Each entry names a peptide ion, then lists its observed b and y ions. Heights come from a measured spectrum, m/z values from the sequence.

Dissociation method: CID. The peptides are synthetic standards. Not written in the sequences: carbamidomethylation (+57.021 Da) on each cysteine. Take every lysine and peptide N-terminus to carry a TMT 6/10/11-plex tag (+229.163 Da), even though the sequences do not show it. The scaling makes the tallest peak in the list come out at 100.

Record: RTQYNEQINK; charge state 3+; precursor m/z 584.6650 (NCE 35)
[244.163, 4] b2++; [302.205, 3] y3++; [308.192, 1] b3++; [366.234, 2] y4++; [376.276, 31] y1
[386.271, 4] b1; [389.724, 5] b4++; [430.756, 2] y5++; [446.746, 25] b5++; [487.319, 3] b2
[487.777, 3] y6++; [490.319, 91] y2; [511.267, 73] b6++; [569.309, 12] y7++; [575.296, 100] b7++
[603.403, 45] y3; [615.378, 4] b3; [631.838, 46] b8++; [633.338, 9] y8++; [683.862, 2] y9++
[688.860, 25] b9++; [731.461, 24] y4; [778.441, 4] b4; [860.504, 5] y5; [892.484, 5] b5
[974.547, 2] y6; [1021.526, 5] b6; [1149.585, 4] b7

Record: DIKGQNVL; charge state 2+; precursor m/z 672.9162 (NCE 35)
[345.197, 14] b1; [436.784, 4] b4++; [458.281, 3] b2; [500.821, 17] y7++; [557.835, 100] b6++
[607.369, 91] b7++; [815.539, 2] b3; [872.561, 2] b4; [887.551, 8] y6; [1000.619, 17] b5
[1114.662, 2] b6

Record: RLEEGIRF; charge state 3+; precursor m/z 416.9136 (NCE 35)
[166.086, 12] y1; [193.639, 19] b1++; [250.181, 7] b2++; [314.703, 70] b3++; [322.187, 17] y2
[379.224, 77] b4++; [386.271, 6] b1; [435.271, 12] y3; [464.277, 100] b6++; [492.293, 94] y4
[621.336, 49] y5; [750.378, 6] y6; [814.462, 4] b5; [863.462, 4] y7

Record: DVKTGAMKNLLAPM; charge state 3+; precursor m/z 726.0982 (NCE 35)
[318.148, 2] y3; [401.265, 2] b3++; [508.312, 4] y7++; [515.818, 5] b6++; [759.968, 9] b8++
[801.523, 4] b3; [816.989, 14] b9++; [867.015, 2] y12++; [873.531, 37] b10++; [902.571, 4] b4
[916.549, 36] y13++; [930.073, 66] b11++; [965.592, 100] b12++; [1015.617, 4] y7; [1030.630, 2] b6
[1146.658, 2] y8

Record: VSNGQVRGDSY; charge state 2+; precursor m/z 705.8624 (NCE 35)
[269.113, 1] y2; [329.239, 7] b1; [416.271, 2] b2; [485.785, 11] b7++; [514.296, 2] b8++
[530.314, 3] b3; [571.809, 100] b9++; [587.335, 3] b4; [597.263, 2] y5; [615.325, 7] b10++
[696.331, 4] y6; [715.394, 9] b5; [814.462, 10] b6; [881.411, 3] y8; [995.454, 3] y9
[1082.486, 15] y10

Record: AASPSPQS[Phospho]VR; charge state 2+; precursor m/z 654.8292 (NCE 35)
[274.187, 63] y2; [301.207, 18] b1; [372.244, 19] b2; [377.168, 6] y6++; [441.186, 18] y3
[459.276, 48] b3; [469.211, 9] y8++; [504.729, 5] y9++; [556.329, 27] b4; [569.244, 17] y4
[643.361, 36] b5; [666.297, 20] y5; [740.414, 7] b6; [753.329, 24] y6; [850.382, 28] y7
[868.473, 10] b7; [937.414, 100] y8; [1008.451, 7] y9; [1035.471, 4] b8; [1134.539, 6] b9

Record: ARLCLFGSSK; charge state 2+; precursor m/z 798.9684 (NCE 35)
[301.207, 18] b1; [376.276, 100] y1; [377.718, 29] y5++; [422.257, 2] b5++; [457.308, 26] b2
[463.308, 28] y2; [495.791, 2] b6++; [514.276, 7] y7++; [524.302, 4] b7++; [550.340, 9] y3
[570.393, 22] b3; [607.361, 48] y4; [611.334, 2] b9++; [648.868, 10] y9++; [730.423, 6] b4
[754.430, 68] y5; [843.507, 17] b5; [867.514, 24] y6; [990.576, 31] b6; [1027.544, 38] y7
[1047.597, 20] b7; [1134.629, 17] b8; [1140.628, 45] y8; [1221.661, 43] b9; [1296.730, 8] y9

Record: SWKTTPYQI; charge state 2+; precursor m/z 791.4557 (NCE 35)
[260.160, 1] y2; [317.202, 2] b1; [481.297, 4] b4++; [503.282, 2] b2; [520.277, 10] y4
[531.821, 18] b5++; [580.347, 1] b6++; [621.324, 2] y5; [661.879, 34] b7++; [725.908, 100] b8++
[860.539, 5] b3; [961.587, 6] b4; [1062.635, 28] b5; [1079.630, 3] y7; [1265.709, 3] y8
[1322.751, 4] b7

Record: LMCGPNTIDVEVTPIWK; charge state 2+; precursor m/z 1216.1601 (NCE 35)
[343.254, 2] b1; [376.276, 20] y1; [474.295, 12] b2; [562.355, 36] y2; [600.863, 2] y8++
[634.325, 15] b3; [658.377, 2] y9++; [675.439, 9] y3; [691.347, 13] b4; [772.492, 100] y4
[788.400, 2] b5; [870.990, 2] y13++; [873.540, 44] y5; [899.501, 6] y14++; [902.443, 10] b6
[972.608, 24] y6; [1003.490, 22] b7; [1045.037, 8] y16++; [1101.651, 31] y7; [1116.574, 29] b8
[1200.719, 55] y8; [1231.601, 67] b9; [1315.746, 32] y9; [1330.670, 27] b10; [1428.830, 12] y10
[1459.712, 28] b11; [1529.878, 4] y11; [1558.781, 27] b12; [1643.921, 7] y12; [1659.828, 38] b13
[1740.973, 8] y13; [1797.995, 9] y14; [1869.965, 10] b15; [1958.026, 3] y15

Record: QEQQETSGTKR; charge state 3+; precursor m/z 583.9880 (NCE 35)
[175.119, 8] y1; [266.692, 2] y2++; [317.216, 6] y3++; [345.727, 9] y4++; [358.229, 25] b1
[389.243, 6] y5++; [439.766, 100] y6++; [487.271, 51] b2; [504.288, 15] y7++; [532.377, 8] y2
[568.317, 17] y8++; [615.330, 34] b3; [632.346, 43] y9++; [633.424, 11] y3; [690.446, 6] y4
[696.868, 55] y10++; [743.389, 34] b4; [777.478, 8] y5; [788.423, 74] b10++; [872.431, 57] b5
[878.526, 9] y6; [973.479, 8] b6; [1007.568, 4] y7; [1060.511, 2] b7; [1135.627, 4] y8

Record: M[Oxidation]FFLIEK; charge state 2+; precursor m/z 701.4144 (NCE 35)
[366.247, 2] y4++; [376.276, 100] y1; [377.206, 52] b1; [505.318, 77] y2; [524.274, 30] b2
[618.402, 75] y3; [671.342, 82] b3; [731.486, 61] y4; [784.427, 40] b4; [878.555, 70] y5
[897.511, 35] b5; [1025.623, 76] y6; [1026.553, 69] b6

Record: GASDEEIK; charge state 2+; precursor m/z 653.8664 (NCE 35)
[287.192, 7] b1; [358.229, 9] b2; [376.276, 43] y1; [445.261, 7] b3; [475.256, 4] y6++
[489.360, 41] y2; [560.288, 100] b4; [618.402, 27] y3; [689.330, 21] b5; [747.445, 78] y4
[818.373, 52] b6; [862.472, 8] y5; [931.457, 27] b7; [949.504, 24] y6; [1020.541, 5] y7

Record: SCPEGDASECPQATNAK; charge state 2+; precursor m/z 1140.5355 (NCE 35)
[376.276, 7] y1; [447.313, 7] y2; [477.233, 15] b2; [561.356, 9] y3; [662.403, 16] y4
[703.328, 19] b4; [733.441, 13] y5; [760.350, 4] b5; [861.499, 3] y6; [875.377, 100] b6
[902.423, 5] y15++; [946.414, 11] b7; [958.552, 52] y7; [982.438, 3] y16++; [1033.446, 12] b8
[1118.583, 30] y8; [1162.488, 22] b9; [1247.625, 9] y9; [1322.519, 29] b10; [1334.657, 13] y10
[1405.694, 66] y11; [1520.721, 5] y12; [1547.630, 9] b12; [1577.743, 14] y13; [1618.667, 8] b13
[1719.715, 4] b14; [1803.838, 14] y15; [1833.758, 5] b15; [1904.795, 7] b16; [1963.869, 2] y16